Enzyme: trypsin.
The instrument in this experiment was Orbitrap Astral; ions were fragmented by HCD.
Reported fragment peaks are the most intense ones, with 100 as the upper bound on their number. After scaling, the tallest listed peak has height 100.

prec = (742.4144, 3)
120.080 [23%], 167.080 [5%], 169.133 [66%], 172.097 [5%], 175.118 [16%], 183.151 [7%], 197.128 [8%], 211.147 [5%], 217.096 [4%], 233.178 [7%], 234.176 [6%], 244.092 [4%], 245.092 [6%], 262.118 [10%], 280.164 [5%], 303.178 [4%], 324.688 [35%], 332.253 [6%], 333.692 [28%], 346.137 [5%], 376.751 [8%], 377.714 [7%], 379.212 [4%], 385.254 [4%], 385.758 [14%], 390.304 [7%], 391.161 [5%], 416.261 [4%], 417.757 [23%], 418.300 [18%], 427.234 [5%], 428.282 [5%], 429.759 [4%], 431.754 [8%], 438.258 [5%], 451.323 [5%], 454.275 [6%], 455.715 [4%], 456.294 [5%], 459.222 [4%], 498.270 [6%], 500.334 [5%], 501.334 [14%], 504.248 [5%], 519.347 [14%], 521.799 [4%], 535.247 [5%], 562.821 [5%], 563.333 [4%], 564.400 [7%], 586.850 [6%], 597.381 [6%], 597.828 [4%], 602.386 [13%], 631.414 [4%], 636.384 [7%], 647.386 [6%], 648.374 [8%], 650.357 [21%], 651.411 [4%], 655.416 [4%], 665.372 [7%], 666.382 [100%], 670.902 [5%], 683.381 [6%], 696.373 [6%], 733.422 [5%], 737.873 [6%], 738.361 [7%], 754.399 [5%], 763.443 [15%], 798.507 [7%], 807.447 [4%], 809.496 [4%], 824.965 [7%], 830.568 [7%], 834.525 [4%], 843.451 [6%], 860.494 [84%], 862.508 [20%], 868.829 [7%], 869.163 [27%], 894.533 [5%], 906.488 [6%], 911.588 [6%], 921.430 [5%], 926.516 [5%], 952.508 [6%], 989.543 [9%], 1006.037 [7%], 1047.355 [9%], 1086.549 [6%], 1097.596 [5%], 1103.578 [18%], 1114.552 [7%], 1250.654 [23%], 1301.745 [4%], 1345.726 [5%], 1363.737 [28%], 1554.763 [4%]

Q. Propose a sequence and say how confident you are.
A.
* [TMTpro]-ITM[Oxidation]PVIFNEPLSFLQR | 0.99

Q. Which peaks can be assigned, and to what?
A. {"175.118": "y1", "303.178": "y2", "416.261": "y3", "563.333": "y4", "650.357": "y5", "860.494": "y7", "989.543": "y8", "1103.578": "y9", "1250.654": "y10", "1363.737": "y11", "418.300": "b1", "519.347": "b2", "666.382": "b3", "763.443": "b4", "862.508": "b5", "1086.549": "y9-NH3", "1345.726": "y11-H2O", "501.334": "b2-H2O", "602.386": "b3-CH4SO", "648.374": "b3-H2O", "798.507": "b5-CH4SO", "911.588": "b6-CH4SO", "1301.745": "b9-CH4SO", "390.304": "a1", "169.133": "internal PV-CO", "197.128": "internal PV", "244.092": "internal NE", "262.118": "internal FN", "391.161": "internal FNE", "504.248": "internal IFNE", "120.080": "imm(F)"}

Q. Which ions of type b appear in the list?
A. b1, b2, b3, b4 and b5.

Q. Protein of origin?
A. Oxysterol-binding protein-related protein 1 (OSBPL1A, Q9BXW6), residues 564 to 579.

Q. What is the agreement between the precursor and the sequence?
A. The mass error is -1.7 ppm, as the calculated m/z is 742.4156.